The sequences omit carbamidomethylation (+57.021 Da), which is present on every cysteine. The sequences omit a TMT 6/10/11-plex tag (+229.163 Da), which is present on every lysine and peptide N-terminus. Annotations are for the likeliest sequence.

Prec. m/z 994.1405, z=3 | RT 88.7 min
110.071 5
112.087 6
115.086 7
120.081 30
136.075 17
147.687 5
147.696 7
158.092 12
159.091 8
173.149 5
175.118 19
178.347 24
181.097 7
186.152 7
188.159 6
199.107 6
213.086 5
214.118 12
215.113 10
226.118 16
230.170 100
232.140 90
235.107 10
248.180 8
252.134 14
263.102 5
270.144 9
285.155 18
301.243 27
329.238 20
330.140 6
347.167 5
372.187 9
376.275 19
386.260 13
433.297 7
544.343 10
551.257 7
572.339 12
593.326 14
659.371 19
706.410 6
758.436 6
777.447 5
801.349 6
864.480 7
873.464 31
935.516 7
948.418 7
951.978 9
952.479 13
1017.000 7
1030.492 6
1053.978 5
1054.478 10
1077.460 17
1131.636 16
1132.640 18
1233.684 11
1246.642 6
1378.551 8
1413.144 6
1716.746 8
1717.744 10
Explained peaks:
  175.118 y1
  232.140 y2
  347.167 y3
  551.257 y5
  801.349 y7
  948.418 y8
  1077.460 y9
  1378.551 y12
  1716.746 y15
  1053.978 y18++
  329.238 b1
  386.260 b2
  572.339 b3
  659.371 b4
  758.436 b5
  873.464 b6
  951.978 b15++
  158.092 y1-NH3
  215.113 y2-NH3
  330.140 y3-NH3
  1246.642 b9-NH3
  301.243 a1
  544.343 a3
  226.118 PQ internal
  235.107 FS internal
  263.102 DF internal
  112.087 imm(R-NH3)
  120.081 imm(F)
  136.075 imm(Y)
  159.091 imm(W)
  230.170 whole tag
  952.479 b15++ isotope
  1054.478 y18++ isotope
  1717.744 y15 isotope
Assignment: VGWSVDFSRPQLGEDEFSYGFDGR via the M+1 peak
Assignment confidence: very likely
Mods: only the fixed ones | Elemental formula: C132[13C]4H192N33[15N]O42 | Theoretical neutral mass: 2978.4038 Da | Bonds covered: 15 of 23 | Source protein: Heterogeneous nuclear ribonucleoprotein U-like protein 2 (HNRNPUL2, Q1KMD3) | Residues: 316-339 | Organism: Homo sapiens | Residues the ladder does not order: F7-R9, P10-L12, G13-D15, S18-Y19, G20-F21

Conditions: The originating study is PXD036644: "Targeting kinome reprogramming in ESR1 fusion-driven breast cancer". The study's record names Homo sapiens and Mus musculus. Sample details: material: patient-derived xenograft tumor; clinical group: ER-positive breast cancer; fraction: 04. enzyme=trypsin. These are HCD spectra acquired on LTQ Orbitrap.